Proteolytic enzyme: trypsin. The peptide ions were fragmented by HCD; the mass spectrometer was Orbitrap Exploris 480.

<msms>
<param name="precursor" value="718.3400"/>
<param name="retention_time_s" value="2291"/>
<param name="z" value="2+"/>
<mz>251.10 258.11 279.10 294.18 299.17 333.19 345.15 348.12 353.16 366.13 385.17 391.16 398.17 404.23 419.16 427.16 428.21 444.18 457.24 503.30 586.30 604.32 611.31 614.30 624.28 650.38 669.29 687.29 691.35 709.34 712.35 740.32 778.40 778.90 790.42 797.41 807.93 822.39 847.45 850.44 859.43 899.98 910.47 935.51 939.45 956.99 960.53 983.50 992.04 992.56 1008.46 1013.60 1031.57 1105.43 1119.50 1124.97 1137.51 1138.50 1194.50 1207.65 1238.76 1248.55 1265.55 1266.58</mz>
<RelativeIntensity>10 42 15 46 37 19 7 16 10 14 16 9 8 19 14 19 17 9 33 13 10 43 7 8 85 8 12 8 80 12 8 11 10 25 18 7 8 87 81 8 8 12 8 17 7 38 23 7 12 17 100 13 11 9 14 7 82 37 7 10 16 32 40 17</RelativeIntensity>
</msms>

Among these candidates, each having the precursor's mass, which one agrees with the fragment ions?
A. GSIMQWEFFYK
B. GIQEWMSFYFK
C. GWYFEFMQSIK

Chosen: B (GIQEWMSFYFK).

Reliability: high, 99%
Labelled peaks:
258.11  internal QE
294.18  y(2)
299.17  b(3)
398.17  internal SFY
428.21  b(4)
457.24  y(3)
586.30  y(4)-H2O
604.32  y(4)
614.30  b(5)
624.28  y(9)-H2O^2
691.35  y(5)
709.34  precursor-H2O^2
822.39  y(6)
1008.46  y(7)
1119.50  y(8)-H2O
1137.51  y(8)
1248.55  y(9)-NH3
1265.55  y(9)
Likely interfering peptide: YDSAPATDGSGTALGWTVAWK, 3+, precursor 718.68. Ions: b(2) 279.10, y(2) 333.19, b(3) 366.13, y(3) 404.23, y(4) 503.30, y(6) 790.42, y(7) 847.45, y(8) 960.53, y(9) 1031.57